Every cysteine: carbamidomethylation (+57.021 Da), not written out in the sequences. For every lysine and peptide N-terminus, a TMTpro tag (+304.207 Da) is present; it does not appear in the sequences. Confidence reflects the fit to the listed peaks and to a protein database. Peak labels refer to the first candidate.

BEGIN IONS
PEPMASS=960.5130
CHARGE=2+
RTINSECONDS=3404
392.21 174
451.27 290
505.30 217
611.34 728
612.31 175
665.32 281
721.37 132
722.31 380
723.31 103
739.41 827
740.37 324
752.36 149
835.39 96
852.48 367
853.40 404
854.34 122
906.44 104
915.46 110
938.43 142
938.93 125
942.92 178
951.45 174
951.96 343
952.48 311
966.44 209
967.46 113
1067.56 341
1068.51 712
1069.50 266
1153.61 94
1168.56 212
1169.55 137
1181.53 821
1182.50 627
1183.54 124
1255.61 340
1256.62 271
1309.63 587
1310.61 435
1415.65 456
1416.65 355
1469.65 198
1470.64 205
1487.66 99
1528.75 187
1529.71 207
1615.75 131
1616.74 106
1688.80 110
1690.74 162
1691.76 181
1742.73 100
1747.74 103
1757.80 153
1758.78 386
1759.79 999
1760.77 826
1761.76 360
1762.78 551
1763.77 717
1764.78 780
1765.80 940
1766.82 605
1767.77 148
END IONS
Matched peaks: 451.27 is y1, 611.34 is y2, 739.41 is y3, 852.48 is y4, 966.44 is y5, 1067.56 is y6, 1168.56 is y7, 1255.61 is y8, 1415.65 is y9, 1528.75 is y10, 392.21 is b1, 505.30 is b2, 665.32 is b3, 752.36 is b4, 853.40 is b5, 1068.51 is b7, 1181.53 is b8, 1309.63 is b9, 1469.65 is b10, 721.37 is y3-H2O, 722.31 is y3-NH3, 835.39 is b5-H2O, 1153.61 is a8, 951.96 is p-H2O^2, 952.48 is p-NH3^2, 612.31 is y2+i, 723.31 is y3-NH3+i, 740.37 is y3+i, 854.34 is b5+i, 967.46 is y5+i, 1069.50 is b7+i, 1169.55 is y7+i, 1182.50 is b8+i, 1256.62 is y8+i, 1310.61 is b9+i, 1416.65 is y9+i, 1470.64 is b10+i, 1529.71 is y10+i
Match: SICSTTNIQCK
Posterior probability: 99%
PTMs: only the fixed ones
Chemical formula: C67[13C]14H140N18[15N]4O26S2
Precursor error: +0.7 ppm
Explained intensity: 59%
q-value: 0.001
Residues whose order the peaks leave open: none

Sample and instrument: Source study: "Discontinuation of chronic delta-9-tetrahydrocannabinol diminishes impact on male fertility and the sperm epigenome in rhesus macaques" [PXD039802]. In terms of species, the sample is from Macaca mulatta. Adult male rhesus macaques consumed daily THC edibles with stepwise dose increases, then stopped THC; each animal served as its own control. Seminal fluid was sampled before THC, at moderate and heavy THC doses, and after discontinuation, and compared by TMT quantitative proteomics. The digestion used trypsin. The measurements were made on Orbitrap Fusion. The fragment scans are low resolution (about ±0.5 m/z).